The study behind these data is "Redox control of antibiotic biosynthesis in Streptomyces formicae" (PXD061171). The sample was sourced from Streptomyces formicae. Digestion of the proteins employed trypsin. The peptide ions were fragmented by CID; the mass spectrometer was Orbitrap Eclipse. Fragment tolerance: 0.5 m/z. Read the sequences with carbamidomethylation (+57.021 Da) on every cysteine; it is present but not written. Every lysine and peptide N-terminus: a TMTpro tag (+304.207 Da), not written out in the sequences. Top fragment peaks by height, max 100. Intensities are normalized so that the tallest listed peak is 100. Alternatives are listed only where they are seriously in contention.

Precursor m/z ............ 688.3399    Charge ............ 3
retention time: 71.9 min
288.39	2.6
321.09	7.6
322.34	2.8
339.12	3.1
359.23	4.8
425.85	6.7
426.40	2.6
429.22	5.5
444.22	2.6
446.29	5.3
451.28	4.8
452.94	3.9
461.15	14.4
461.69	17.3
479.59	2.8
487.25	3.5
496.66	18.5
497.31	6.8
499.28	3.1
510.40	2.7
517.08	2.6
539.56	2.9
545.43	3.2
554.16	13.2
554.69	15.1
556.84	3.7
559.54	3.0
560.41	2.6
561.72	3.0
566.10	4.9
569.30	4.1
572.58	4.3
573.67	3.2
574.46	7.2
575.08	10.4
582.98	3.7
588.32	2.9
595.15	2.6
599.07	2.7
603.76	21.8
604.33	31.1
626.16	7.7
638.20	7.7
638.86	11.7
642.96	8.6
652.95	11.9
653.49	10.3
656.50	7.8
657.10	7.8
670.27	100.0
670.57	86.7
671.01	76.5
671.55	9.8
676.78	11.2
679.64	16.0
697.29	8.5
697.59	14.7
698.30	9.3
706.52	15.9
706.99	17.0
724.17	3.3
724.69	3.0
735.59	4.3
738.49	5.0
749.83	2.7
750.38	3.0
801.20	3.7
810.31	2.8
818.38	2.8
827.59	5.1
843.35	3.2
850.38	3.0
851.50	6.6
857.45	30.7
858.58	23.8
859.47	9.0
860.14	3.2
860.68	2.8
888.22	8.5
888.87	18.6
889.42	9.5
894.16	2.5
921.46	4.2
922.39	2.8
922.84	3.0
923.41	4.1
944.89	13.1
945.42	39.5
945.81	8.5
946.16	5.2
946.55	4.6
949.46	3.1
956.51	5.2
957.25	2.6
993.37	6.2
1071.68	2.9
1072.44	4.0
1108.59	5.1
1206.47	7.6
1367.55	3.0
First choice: DDAEDAADVCPLQAIR
Match probability: 0.90
PTMs: only the fixed ones | Molecular formula: C79[13C]7H140N22[15N]2O32S | Calculated mass: 2061.9962 Da | Precursor mass error: +0.8 ppm | Intensity explained: 18% | Cleavages seen: 10 of 15 | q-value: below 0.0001 | Source protein: Ferredoxin (KY5_2587c, A0A291Q7Y2) | Residues: 45-60 | Precursor neutral mass: 2061.998 Da | Order not fixed by the main ion series: D1-D5, P11-L12
Assigned peaks:
y3: 359.23
y4: 487.25
y6: 697.59
y7: 857.45
y8: 956.51
y9: 1071.68
b5: 850.38
b6: 921.46
b8++: 554.69
b9: 1206.47
b9++: 603.76
b14++: 888.87
b15++: 945.42
b3-H2O: 588.32
b6 iso1: 922.39